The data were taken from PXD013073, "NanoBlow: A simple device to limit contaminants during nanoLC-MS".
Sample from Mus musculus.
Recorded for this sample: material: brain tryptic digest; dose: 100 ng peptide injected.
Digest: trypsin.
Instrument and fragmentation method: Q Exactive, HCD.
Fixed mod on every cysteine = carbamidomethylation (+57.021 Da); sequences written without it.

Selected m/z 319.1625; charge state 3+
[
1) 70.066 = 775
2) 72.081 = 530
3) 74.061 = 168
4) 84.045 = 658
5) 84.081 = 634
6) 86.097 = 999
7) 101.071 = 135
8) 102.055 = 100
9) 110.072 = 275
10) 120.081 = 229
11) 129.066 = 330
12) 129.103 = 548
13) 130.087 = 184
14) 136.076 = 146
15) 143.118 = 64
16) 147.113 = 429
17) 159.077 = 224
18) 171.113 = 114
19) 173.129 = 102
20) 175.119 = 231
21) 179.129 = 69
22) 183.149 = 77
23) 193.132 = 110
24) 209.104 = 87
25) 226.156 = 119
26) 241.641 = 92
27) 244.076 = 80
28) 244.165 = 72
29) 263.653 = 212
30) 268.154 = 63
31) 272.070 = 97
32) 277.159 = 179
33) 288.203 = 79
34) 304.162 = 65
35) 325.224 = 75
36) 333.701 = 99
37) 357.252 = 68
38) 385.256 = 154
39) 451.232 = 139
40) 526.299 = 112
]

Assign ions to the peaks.
147.113 (y1), 74.061 (y1²⁺), 244.165 (y2), 241.641 (y4²⁺), 277.159 (y5²⁺), 333.701 (y6²⁺), 129.103 (y1-H2O), 130.087 (y1-NH3), 226.156 (y2-H2O), 268.154 (y5-H2O²⁺), 272.070 (b2-H2O), 102.055 (a1), 70.066 (Imm-P), 84.045 (Imm-E-H2O), 84.081 (Imm-K-NH3), 86.097 (Imm-L/I), 110.072 (Imm-H)

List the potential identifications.
ECLAHTPK (prob. 99%)